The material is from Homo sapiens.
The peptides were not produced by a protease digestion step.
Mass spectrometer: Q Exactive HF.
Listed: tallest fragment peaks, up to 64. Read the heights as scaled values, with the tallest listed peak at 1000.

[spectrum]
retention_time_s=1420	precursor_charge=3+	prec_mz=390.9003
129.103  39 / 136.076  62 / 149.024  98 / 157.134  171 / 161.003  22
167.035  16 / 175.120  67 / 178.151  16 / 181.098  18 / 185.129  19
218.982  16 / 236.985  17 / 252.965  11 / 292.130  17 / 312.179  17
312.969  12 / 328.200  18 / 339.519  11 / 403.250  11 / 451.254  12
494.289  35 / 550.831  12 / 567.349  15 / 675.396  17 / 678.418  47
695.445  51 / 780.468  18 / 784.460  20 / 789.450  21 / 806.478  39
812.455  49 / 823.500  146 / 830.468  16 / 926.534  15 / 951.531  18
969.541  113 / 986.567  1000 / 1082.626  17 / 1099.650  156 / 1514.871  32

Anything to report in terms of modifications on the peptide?
Nope.

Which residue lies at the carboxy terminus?
Residue: arginine (R).

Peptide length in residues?
It contains 9 residues.

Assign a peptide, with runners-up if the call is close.
AIYQKVRHR - 0.99

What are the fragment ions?
986.567 y7
157.134 a2
1099.650 y8
823.500 y6
969.541 y7-NH3
175.120 y1
136.076 imm. Y
695.445 y5
678.418 y5-NH3
806.478 y6-NH3
185.129 b2
312.179 y2
292.130 int. YQ
1082.626 y8-NH3
567.349 y4
451.254 y3-NH3

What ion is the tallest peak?
Identity of m/z 986.567: y7 - the last 7 residues (YQKVRHR), charge 1+.

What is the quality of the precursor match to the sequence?
Calculation gives m/z 390.9000, hence an error of +0.8 ppm.